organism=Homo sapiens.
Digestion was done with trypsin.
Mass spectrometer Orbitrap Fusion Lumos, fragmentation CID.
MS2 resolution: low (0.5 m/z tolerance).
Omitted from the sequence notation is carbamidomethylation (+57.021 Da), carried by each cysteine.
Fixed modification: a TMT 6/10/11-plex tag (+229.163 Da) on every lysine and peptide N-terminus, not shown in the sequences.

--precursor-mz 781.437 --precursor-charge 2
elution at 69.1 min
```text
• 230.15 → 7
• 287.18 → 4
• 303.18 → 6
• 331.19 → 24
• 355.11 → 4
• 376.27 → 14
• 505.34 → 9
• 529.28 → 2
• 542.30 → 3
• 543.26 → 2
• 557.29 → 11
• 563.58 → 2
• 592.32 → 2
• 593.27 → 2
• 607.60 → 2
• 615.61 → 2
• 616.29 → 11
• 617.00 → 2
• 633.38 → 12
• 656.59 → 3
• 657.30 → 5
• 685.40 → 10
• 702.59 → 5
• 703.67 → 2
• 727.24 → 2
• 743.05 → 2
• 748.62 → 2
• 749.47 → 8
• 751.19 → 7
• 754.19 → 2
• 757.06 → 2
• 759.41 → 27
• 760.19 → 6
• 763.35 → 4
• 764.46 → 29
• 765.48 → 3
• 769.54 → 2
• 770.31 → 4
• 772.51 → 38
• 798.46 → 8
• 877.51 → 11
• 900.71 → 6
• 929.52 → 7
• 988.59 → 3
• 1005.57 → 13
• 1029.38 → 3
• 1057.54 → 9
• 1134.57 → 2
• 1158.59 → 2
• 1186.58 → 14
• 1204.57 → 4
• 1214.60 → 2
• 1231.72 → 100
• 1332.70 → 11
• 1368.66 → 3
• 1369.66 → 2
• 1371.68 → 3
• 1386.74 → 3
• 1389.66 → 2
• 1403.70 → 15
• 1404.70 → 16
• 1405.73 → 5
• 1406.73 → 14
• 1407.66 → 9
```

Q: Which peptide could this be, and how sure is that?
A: TPEQIMQEK
P(correct): 0.99
Lower-ranked matches: -

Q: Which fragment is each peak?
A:
- a1+, 303.18
- b1+, 331.19
- y1+, 376.27
- y2+, 505.34
- a3+, 529.28
- b3+, 557.29
- y8++ or y3-NH3+, 616.29
- y3+, 633.38
- a4+, 657.30
- b4+, 685.40
- y4+, 764.46
- y4+ isotope, 765.48
- prec-H2O++, 772.51
- b5+, 798.46
- y5+, 877.51
- b6+, 929.52
- y6-NH3+, 988.59
- y6+, 1005.57
- b7+, 1057.54
- y7+, 1134.57
- b8+, 1186.58
- y8+, 1231.72

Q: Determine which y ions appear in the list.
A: y1, y2, y3, y4, y5, y6, y7 and y8.

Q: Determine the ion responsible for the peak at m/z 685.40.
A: m/z 685.40, ion b4+, the first 4 residues (TPEQ), charge 1+.